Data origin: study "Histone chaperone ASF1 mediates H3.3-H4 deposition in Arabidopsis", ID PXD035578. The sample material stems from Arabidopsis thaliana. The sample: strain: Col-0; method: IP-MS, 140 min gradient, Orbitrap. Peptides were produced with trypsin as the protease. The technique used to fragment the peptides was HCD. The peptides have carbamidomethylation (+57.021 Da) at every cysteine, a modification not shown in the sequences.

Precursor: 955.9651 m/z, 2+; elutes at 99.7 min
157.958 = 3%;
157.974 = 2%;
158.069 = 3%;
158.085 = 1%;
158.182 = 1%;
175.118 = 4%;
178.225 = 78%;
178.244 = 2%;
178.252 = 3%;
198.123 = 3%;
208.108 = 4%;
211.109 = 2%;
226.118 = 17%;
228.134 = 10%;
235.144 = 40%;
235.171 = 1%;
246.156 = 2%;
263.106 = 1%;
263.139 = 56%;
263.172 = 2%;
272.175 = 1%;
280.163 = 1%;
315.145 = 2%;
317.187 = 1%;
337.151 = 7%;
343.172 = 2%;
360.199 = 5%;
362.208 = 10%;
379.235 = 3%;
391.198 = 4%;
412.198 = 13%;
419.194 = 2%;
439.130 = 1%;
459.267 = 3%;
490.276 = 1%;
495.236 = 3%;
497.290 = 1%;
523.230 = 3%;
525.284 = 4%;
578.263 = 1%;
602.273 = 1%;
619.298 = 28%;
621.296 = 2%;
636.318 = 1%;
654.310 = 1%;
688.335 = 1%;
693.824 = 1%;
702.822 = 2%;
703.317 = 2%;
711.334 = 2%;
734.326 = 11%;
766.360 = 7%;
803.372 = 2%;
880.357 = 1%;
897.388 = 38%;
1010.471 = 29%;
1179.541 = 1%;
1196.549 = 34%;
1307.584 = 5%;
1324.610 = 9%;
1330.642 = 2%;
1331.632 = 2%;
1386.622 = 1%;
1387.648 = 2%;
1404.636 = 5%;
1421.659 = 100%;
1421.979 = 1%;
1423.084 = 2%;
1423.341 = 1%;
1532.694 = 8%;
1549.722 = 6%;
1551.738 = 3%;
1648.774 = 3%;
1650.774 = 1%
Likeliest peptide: VYVQPQWIYDCVNAR
Estimated confidence: 99%
Chemical formula: C87H127N23O24S | Calculated monoisotopic mass: 1909.9145 Da | Precursor error: +0.6 ppm | Intensity explained: 75% | Bonds covered: 13 of 14 | Order taken from the database: V1-Y2
Labelled peaks: y1 at 175.118, internal QP-CO at 198.123, internal QP at 226.118, internal VQ at 228.134, a2 at 235.144, y2 at 246.156, b2 at 263.139, internal QW at 315.145, y3-NH3 at 343.172, y3 at 360.199, b3 at 362.208, internal YVQ at 391.198, internal PQW at 412.198, internal YDC at 439.130, y4 at 459.267, internal PQWI at 525.284, internal WIYD at 578.263, y5-NH3 at 602.273, y5 at 619.298, y11-NH3^2+ at 702.822, y11^2+ at 711.334, y6 at 734.326, y12-H2O^2+ at 766.360, internal PQWIYD at 803.372, y7-NH3 at 880.357, y7 at 897.388, y8 at 1010.471, y9 at 1196.549, y10-NH3 at 1307.584, y10 at 1324.610, y11-NH3 at 1404.636, y11 at 1421.659, y12-NH3 at 1532.694, y12 at 1549.722, b12 at 1551.738